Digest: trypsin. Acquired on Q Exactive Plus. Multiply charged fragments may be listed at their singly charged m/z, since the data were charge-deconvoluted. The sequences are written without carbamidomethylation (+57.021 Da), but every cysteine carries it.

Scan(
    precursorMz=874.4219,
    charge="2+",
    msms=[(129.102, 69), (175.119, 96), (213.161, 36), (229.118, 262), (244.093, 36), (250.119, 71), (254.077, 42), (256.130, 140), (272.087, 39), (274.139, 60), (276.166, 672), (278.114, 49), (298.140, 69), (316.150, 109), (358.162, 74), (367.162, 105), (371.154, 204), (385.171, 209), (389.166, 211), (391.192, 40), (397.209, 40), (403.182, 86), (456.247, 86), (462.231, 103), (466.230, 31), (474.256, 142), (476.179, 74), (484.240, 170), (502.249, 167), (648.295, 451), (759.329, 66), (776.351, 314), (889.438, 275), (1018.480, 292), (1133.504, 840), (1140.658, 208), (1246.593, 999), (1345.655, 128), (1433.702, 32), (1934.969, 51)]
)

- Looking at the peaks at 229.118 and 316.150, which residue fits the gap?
  A residue mass of 87.032, that of serine (S), matches the observed gap of 87.032.

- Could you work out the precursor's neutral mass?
  It is 1746.829 Da, since (m/z − 1.00728) × 2 gives that value.

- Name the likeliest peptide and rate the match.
  IDSSVIDELQGEADTR (0.99)

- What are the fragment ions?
  175.119 y1, 213.161 VI internal, 229.118 b2, 256.130 SSV-18 internal, 274.139 SSV internal, 276.166 y2, 298.140 b3-18, 316.150 b3, 358.162 IDE internal, 385.171 b4-18, 389.166 DSSV internal, 391.192 y3, 403.182 b4, 462.231 y4, 474.256 a5, 484.240 b5-18, 502.249 b5, 648.295 y6, 759.329 y7-17, 776.351 y7, 889.438 y8, 1018.480 y9, 1133.504 y10, 1246.593 y11, 1345.655 y12

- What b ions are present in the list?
  b2, b3, b4 and b5.

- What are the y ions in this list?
  y1, y2, y3, y4, y6, y7, y8, y9, y10, y11 and y12.

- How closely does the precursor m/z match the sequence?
  A theoretical m/z of 874.4209 puts the error at +1.2 ppm.

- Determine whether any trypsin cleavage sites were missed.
  No site was missed.